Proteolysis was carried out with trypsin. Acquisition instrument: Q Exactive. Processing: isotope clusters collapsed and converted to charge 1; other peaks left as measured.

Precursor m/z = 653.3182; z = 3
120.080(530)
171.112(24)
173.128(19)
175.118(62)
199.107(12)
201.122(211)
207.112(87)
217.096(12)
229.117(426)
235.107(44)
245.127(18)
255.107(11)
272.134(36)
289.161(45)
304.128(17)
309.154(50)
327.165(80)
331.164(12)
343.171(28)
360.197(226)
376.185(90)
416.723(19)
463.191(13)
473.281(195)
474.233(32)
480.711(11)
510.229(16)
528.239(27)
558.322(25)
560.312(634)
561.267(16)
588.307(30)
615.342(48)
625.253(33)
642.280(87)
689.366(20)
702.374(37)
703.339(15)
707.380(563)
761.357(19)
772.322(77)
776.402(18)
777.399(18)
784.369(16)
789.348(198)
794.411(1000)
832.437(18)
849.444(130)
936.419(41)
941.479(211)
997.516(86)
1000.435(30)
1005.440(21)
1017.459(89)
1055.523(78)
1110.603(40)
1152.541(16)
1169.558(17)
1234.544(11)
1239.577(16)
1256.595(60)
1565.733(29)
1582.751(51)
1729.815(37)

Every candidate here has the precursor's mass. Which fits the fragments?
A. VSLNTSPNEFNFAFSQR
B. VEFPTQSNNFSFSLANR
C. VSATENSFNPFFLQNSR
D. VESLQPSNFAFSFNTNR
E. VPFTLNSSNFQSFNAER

It's B: VEFPTQSNNFSFSLANR. Matched b and y fragment ions: 1 for A, 16 for B, 2 for C, 4 for D and 3 for E.

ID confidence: firm, 99%
Matched peaks:
120.08 → imm(F)
171.11 → int PT-CO
175.12 → y1
199.11 → int PT
201.12 → a2
207.11 → int FS-CO
217.10 → int FS-H2O
229.12 → b2
235.11 → int FS
245.13 → int FP
272.13 → y2-NH3
289.16 → y2
309.15 → int PTQ-H2O
327.17 → int PTQ
343.17 → y3-NH3
360.20 → y3
376.19 → b3
463.19 → int SNNF
473.28 → y4
474.23 → int FPTQ
528.24 → int PTQSN
560.31 → y5
642.28 → int PTQSNN
689.37 → y6-H2O
707.38 → y6
776.40 → y7-H2O
777.40 → y7-H2O 13C
794.41 → y7
941.48 → y8
1000.44 → b9-NH3
1017.46 → b9
1055.52 → y9
1152.54 → y10-NH3
1169.56 → y10
1239.58 → y11-NH3
1256.60 → y11
1565.73 → y14-NH3
1582.75 → y14
1729.82 → y15